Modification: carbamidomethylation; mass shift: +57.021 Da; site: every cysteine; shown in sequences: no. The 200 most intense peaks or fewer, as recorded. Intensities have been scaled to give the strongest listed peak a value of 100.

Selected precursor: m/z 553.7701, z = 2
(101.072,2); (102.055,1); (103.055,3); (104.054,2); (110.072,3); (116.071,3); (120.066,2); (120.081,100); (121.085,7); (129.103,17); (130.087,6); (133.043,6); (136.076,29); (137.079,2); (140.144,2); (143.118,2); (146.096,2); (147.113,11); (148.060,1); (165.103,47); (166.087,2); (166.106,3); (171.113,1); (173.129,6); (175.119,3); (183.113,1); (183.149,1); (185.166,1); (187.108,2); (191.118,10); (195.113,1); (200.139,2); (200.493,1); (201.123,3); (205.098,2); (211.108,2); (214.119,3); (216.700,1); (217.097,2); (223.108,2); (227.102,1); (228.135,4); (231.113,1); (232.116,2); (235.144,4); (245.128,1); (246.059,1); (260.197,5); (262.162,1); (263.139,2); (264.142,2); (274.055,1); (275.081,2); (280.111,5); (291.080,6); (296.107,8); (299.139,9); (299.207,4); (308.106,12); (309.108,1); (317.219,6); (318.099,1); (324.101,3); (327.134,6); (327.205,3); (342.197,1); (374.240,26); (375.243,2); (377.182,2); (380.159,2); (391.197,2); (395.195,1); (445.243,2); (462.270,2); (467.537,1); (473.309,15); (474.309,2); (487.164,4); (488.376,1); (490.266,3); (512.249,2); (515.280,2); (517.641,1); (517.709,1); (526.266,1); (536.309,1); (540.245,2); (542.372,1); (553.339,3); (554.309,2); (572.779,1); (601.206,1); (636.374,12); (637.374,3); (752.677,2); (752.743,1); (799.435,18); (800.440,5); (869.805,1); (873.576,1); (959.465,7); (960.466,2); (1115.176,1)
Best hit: FCYYVGGLK (0.99)
Elemental formula: C53H75N11O13S; Matched intensity: 67%; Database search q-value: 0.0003; Observed mass: 1105.526 Da; Residues whose order the peaks leave open: none
Fragment ions:
* 120.081 = immonium F
* 121.085 = immonium F iso1
* 129.103 = y_1-H2O
* 130.087 = y_1-NH3
* 133.043 = immonium C(cam)
* 136.076 = immonium Y
* 137.079 = immonium Y iso1
* 143.118 = int. GL-CO
* 147.113 = y_1
* 171.113 = int. GL
* 214.119 = int. VGG
* 228.135 = int. GGL
* 235.144 = int. YV-CO
* 260.197 = y_2
* 263.139 = int. YV
* 280.111 = a_2
* 296.107 = int. CY-CO
* 299.139 = int. YY-CO
* 299.207 = y_3-H2O
* 308.106 = b_2
* 309.108 = b_2 iso1
* 317.219 = y_3
* 324.101 = int. CY
* 327.134 = int. YY
* 327.205 = int. VGGL
* 374.240 = y_4
* 375.243 = y_4 iso1
* 377.182 = int. YVGG
* 473.309 = y_5
* 474.309 = y_5 iso1
* 487.164 = int. CYY
* 636.374 = y_6
* 637.374 = y_6 iso1
* 799.435 = y_7
* 800.440 = y_7 iso1
* 959.465 = y_8
* 960.466 = y_8 iso1

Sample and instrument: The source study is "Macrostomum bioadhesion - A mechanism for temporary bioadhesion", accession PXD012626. The sample under study is from Macrostomum lignano. Experimental condition: strain: DV1. Proteins were cut into peptides with trypsin. Instrument: Q Exactive, HCD.